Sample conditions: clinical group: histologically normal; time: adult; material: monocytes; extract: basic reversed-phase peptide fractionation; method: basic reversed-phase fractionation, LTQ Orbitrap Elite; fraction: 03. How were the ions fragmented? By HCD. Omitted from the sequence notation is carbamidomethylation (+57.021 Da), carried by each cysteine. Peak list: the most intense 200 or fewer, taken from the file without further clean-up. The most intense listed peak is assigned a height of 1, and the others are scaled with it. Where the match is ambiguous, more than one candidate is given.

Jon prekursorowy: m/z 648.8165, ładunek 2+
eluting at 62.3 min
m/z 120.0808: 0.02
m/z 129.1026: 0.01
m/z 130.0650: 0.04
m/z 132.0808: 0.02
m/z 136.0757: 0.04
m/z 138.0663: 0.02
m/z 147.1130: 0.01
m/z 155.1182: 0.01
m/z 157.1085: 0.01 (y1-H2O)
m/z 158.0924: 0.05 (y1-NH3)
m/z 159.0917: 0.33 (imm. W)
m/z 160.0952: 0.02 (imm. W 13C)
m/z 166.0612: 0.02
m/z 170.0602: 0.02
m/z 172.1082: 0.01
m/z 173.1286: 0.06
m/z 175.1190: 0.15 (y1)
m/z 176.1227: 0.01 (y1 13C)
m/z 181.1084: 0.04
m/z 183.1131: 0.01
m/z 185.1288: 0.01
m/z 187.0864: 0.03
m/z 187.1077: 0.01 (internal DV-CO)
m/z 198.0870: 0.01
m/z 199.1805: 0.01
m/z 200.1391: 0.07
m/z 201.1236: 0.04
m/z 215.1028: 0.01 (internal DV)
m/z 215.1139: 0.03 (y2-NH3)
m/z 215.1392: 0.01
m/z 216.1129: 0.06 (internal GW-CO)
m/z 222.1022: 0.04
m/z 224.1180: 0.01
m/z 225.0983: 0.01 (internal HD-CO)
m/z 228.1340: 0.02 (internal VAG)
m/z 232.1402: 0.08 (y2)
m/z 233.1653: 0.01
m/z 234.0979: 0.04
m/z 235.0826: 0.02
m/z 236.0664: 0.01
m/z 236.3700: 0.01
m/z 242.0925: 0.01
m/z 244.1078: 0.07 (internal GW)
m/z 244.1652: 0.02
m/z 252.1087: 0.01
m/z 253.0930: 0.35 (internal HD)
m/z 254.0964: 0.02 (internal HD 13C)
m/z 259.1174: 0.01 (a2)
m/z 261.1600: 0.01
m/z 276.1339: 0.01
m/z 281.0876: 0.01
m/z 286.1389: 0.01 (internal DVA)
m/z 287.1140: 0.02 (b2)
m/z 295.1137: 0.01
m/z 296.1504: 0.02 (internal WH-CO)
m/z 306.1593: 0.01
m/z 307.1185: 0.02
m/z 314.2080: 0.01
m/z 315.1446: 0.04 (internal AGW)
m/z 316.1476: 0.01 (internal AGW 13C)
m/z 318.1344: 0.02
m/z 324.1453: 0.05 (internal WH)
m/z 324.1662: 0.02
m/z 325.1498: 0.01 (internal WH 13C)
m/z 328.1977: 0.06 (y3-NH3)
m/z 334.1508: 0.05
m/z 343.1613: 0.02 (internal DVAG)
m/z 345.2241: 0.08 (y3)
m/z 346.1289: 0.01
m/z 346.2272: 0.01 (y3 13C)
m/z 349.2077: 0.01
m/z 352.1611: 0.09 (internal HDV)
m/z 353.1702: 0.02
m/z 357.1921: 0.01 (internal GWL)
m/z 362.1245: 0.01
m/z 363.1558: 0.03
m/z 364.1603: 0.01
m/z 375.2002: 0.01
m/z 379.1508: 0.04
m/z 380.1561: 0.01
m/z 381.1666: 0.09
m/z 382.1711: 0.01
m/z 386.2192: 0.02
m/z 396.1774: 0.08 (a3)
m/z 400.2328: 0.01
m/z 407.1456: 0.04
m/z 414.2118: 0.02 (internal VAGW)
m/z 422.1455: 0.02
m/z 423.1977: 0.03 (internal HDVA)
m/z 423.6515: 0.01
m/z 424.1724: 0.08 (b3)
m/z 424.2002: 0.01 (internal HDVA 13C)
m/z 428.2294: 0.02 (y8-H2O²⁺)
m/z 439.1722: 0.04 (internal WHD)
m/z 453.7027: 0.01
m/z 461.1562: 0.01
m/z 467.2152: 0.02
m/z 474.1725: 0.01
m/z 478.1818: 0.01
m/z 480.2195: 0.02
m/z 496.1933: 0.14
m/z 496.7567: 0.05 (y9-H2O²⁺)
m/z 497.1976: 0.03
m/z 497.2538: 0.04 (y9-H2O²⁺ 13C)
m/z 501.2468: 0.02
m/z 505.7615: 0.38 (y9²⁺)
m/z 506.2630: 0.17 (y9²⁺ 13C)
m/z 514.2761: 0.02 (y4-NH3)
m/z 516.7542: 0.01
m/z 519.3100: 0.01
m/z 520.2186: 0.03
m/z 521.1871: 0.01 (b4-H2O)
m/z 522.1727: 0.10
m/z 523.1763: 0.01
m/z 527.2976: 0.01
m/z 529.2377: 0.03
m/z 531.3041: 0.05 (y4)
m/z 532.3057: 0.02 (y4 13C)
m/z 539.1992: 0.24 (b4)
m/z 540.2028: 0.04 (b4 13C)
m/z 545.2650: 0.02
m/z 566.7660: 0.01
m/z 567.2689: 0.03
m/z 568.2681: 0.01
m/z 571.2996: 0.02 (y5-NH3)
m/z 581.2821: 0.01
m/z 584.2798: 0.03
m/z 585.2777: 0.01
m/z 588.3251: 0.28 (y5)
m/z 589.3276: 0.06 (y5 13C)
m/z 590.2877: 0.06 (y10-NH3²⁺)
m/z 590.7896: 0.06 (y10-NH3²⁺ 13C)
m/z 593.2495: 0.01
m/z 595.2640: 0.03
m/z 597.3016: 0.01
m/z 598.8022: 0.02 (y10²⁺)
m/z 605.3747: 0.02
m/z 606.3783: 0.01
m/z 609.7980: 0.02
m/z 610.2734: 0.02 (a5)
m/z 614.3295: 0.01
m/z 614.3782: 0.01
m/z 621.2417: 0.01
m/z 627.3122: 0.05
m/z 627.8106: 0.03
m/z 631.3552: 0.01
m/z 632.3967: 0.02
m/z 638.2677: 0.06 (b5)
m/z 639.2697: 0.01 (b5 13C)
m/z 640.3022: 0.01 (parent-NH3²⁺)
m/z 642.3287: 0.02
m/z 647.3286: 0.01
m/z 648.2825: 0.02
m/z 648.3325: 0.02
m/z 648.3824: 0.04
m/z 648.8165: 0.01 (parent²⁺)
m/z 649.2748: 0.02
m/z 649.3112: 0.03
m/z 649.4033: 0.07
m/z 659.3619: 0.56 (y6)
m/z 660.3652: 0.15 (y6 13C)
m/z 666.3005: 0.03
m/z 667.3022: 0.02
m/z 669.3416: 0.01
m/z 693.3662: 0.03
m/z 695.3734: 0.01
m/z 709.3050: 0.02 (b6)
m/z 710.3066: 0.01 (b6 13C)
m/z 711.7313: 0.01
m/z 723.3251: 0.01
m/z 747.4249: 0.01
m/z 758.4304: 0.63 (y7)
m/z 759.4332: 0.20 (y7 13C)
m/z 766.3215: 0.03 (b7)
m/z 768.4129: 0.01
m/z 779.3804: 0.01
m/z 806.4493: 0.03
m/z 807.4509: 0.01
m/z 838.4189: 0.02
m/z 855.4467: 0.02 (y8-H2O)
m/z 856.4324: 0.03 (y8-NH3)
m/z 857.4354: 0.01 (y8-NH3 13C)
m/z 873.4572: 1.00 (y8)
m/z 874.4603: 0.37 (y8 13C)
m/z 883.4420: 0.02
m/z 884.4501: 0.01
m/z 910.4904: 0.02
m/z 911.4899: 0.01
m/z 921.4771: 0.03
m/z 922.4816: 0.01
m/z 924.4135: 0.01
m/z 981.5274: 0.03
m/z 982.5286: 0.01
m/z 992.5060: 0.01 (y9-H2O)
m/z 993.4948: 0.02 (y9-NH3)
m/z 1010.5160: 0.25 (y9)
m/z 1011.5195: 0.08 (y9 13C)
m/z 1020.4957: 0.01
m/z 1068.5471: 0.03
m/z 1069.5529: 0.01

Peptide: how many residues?
Residues: 11.

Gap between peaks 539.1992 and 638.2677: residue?
Observed 99.0685, residue mass 99.0684, matched to valine (V).

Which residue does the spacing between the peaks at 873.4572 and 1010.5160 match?
Observed 137.0588, residue mass 137.0589, matched to histidine (H).

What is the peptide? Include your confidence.
[+43.0058]-GWHDVAGWLGR
ID confidence: almost certain, 99%
Other possibilities: n/a

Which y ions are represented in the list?
y1, y2, y3, y4, y5, y6, y7, y8, y9 and y10.

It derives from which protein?
ATP-dependent 6-phosphofructokinase, liver type (PFKL, P17858), residues 451 to 461.

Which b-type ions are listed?
b2, b3, b4, b5, b6 and b7.